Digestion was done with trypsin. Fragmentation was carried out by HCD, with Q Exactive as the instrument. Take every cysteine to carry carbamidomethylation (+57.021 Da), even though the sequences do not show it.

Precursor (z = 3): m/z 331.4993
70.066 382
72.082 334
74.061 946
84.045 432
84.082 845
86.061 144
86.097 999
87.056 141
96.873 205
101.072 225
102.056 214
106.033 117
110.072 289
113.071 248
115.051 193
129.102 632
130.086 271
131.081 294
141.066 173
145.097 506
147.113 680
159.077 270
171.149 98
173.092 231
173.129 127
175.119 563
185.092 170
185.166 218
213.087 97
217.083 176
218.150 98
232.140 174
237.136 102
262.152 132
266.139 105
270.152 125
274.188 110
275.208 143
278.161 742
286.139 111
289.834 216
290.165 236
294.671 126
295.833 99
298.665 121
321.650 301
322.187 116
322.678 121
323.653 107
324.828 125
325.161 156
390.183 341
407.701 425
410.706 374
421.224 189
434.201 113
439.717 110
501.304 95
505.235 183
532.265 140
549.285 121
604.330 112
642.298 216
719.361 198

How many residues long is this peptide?
Peptide length = 9 residues.

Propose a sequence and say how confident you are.
TATDEEKAK
Assignment confidence: 0.90

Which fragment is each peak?
m/z 74.061: y1^2+
m/z 84.082: imm. K-17
m/z 147.113: y1
m/z 129.102: y1-18
m/z 145.097: a2
m/z 84.045: imm. E-18
m/z 410.706: y7^2+
m/z 130.086: y1-17
m/z 173.092: b2
m/z 102.056: imm. E
m/z 719.361: y6
m/z 604.330: y5
m/z 218.150: y2

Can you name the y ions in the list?
y1, y2, y5, y6 and y7.

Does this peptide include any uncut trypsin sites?
1, namely after K7.

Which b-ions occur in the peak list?
b2.

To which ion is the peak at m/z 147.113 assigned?
That's y1 at m/z 147.113, in other words the last residue (K), charge 1+.